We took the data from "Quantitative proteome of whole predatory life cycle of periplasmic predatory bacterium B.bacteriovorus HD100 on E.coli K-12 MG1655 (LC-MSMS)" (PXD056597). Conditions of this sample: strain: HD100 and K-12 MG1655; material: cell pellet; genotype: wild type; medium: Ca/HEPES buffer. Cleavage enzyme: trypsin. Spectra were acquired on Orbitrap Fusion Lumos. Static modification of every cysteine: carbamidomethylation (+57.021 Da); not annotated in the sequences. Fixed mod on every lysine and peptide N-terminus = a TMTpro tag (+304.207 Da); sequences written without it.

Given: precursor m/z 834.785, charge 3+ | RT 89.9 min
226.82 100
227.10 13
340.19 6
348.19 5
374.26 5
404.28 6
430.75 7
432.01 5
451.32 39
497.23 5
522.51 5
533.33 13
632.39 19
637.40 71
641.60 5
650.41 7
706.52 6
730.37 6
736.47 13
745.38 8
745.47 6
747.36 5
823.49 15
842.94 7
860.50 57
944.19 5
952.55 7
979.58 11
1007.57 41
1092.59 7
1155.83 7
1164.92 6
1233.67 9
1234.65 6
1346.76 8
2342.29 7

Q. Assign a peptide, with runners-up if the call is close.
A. VEVLDFPELGM(+15.99)ESVWK [near certain, 99%]

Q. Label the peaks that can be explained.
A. 227.10 [int(PE)]; 340.19 [int(PEL)]; 404.28 [b1]; 451.32 [y1]; 533.33 [b2]; 632.39 [b3]; 637.40 [y2]; 736.47 [y3]; 745.47 [b4]; 823.49 [y4]; 860.50 [b5]; 952.55 [y5]; 1007.57 [b6]; 1233.67 [b8]; 1346.76 [b9]

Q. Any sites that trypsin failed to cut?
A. There are none.